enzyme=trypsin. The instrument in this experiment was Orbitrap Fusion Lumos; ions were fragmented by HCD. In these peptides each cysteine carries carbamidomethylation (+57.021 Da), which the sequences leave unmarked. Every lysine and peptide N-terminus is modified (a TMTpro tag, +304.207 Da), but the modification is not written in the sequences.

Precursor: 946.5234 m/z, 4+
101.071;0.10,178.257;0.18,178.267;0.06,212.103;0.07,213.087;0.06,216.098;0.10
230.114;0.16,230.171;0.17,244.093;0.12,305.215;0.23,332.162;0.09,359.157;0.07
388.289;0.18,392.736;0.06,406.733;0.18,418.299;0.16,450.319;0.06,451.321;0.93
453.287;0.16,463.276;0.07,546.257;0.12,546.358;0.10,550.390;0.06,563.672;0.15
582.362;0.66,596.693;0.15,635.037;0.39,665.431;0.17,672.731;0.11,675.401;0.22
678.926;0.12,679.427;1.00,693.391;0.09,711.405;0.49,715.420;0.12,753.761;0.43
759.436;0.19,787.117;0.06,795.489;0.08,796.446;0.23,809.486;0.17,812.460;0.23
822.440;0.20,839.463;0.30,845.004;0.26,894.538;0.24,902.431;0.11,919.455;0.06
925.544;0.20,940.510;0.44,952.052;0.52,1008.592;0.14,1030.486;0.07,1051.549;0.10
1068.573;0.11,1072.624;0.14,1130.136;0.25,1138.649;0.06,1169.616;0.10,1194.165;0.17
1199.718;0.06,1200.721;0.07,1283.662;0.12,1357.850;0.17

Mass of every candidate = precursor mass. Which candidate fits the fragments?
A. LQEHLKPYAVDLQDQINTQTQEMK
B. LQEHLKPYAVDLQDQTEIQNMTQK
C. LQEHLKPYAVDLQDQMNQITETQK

It is A, LQEHLKPYAVDLQDQINTQTQEMK. b and y ions that find a matching peak: 33 for A, 26 for B and 26 for C.

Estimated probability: 0.99
Peak annotations:
| m/z | ion |
|---|---|
| 451.321 | y1+ |
| 582.362 | y2+ |
| 711.405 | y3+ |
| 839.463 | y4+ |
| 940.510 | y5+ |
| 1068.573 | y6+ |
| 1169.616 | y7+ |
| 1283.662 | y8+ |
| 418.299 | b1+ |
| 546.358 | b2+ |
| 675.401 | b3+ |
| 812.460 | b4+ |
| 406.733 | b4++ |
| 925.544 | b5+ |
| 463.276 | b5++ |
| 1357.850 | b6+ |
| 679.427 | b6++ |
| 453.287 | b6+++ |
| 809.486 | b8++ |
| 845.004 | b9++ |
| 563.672 | b9+++ |
| 894.538 | b10++ |
| 596.693 | b10+++ |
| 952.052 | b11++ |
| 635.037 | b11+++ |
| 1008.592 | b12++ |
| 672.731 | b12+++ |
| 1072.624 | b13++ |
| 715.420 | b13+++ |
| 1130.136 | b14++ |
| 753.761 | b14+++ |
| 1194.165 | b15++ |
| 796.446 | b15+++ |
| 693.391 | y3-H2O+ |
| 822.440 | y4-NH3+ |
| 1051.549 | y6-NH3+ |
| 212.103 | int(TQ-H2O) |
| 216.098 | int(NT) |
| 230.114 | int(TQ) |
| 244.093 | int(QD) |
| 332.162 | int(PYA) |
| 359.157 | int(TQE) |
| 546.257 | int(PYAVD) |
| 101.071 | immonium Q |
| 305.215 | whole tag |